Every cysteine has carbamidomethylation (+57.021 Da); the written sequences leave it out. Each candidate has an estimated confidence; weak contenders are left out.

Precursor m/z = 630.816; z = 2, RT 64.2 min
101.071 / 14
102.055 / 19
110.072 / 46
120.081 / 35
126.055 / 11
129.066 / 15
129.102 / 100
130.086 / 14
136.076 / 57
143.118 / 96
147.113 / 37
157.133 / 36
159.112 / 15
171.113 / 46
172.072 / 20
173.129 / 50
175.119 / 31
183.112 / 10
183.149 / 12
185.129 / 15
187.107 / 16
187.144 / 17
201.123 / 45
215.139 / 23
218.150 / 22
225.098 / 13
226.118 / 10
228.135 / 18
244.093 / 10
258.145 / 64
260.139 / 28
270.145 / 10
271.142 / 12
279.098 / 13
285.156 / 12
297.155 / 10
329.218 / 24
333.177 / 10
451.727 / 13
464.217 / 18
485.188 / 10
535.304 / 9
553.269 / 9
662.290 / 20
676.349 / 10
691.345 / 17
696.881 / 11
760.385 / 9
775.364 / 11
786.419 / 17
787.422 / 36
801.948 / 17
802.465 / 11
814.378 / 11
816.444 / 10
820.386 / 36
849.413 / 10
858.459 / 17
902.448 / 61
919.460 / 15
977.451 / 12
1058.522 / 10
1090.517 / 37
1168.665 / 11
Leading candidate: AVGNVENIMDAK (high)
Theoretical neutral mass: 1259.6180 Da
Backbone bonds with an ion: 9 of 11
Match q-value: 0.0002
Precursor neutral mass: 1259.617 Da
Residues whose order the peaks leave open: A1-V2, N7-I8
Interpreted peaks:
147.113  y1
218.150  y2
333.177  y3
464.217  y4
691.345  y6
820.386  y7
919.460  y8
1090.517  y10
171.113  b2
228.135  b3
129.102  y1-H2O
130.086  y1-NH3
201.123  y2-NH3
143.118  a2
271.142  internal VGN
102.055  imm. E

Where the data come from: Enzyme used for proteolysis: trypsin.